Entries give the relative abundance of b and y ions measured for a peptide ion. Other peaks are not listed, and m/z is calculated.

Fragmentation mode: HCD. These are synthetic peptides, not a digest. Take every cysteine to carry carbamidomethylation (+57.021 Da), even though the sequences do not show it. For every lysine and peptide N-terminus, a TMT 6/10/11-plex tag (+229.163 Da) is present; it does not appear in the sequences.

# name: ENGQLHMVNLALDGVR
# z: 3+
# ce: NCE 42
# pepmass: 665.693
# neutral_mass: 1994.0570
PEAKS
175.119=2800 = y1
274.187=100 = y2
331.209=7597 = y3
359.213=900 = b1
446.236=600 = y4
454.743=3300 = b6(2+)
473.256=800 = b2
520.263=800 = b7(2+)
530.277=1700 = b3
559.320=600 = y5
569.797=400 = b8(2+)
612.830=200 = y11(2+)
626.819=600 = b9(2+)
630.357=3401 = y6
658.336=9999 = b4
683.361=300 = b10(2+)
743.441=2700 = y7
771.420=7402 = b5
857.484=1899 = y8
908.479=300 = b6
956.552=1899 = y9
1087.593=1600 = y10
1224.652=300 = y11
$$$$

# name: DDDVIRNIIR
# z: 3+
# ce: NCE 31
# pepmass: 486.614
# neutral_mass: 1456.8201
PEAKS
175.119=5097 = y1
288.203=400 = y2
336.219=200 = y5(2+)
345.197=600 = b1
392.761=300 = y6(2+)
401.287=400 = y3
442.295=9999 = y7(2+)
460.224=2099 = b2
472.256=700 = b6(2+)
499.809=3000 = y8(2+)
515.330=1300 = y4
529.277=1899 = b7(2+)
557.322=1300 = y9(2+)
575.251=7797 = b3
585.819=3000 = b8(2+)
642.361=3100 = b9(2+)
674.319=2500 = b4
787.404=400 = b5
$$$$

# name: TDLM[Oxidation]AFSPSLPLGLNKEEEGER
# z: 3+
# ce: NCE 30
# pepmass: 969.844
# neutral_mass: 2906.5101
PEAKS
175.119=3999 = y1
331.218=1999 = b1
361.183=3999 = y3
446.245=7997 = b2
490.226=3000 = y4
559.329=3000 = b3
619.268=1999 = y5
695.362=1999 = y10(2+)
706.364=1999 = b4
777.401=3000 = b5
800.431=9999 = y12(2+)
856.973=1000 = y13(2+)
924.470=3000 = b6
992.531=3000 = y16(2+)
1011.502=3999 = b7
1066.065=1999 = y17(2+)
1101.584=3000 = y18(2+)
1195.587=1000 = b9
1209.653=1000 = b18(2+)
1231.644=1999 = y20(2+)
1274.174=1000 = b19(2+)
1308.671=1999 = b10
1367.207=1999 = b21(2+)
1389.717=1000 = y10
1599.854=3999 = y12
$$$$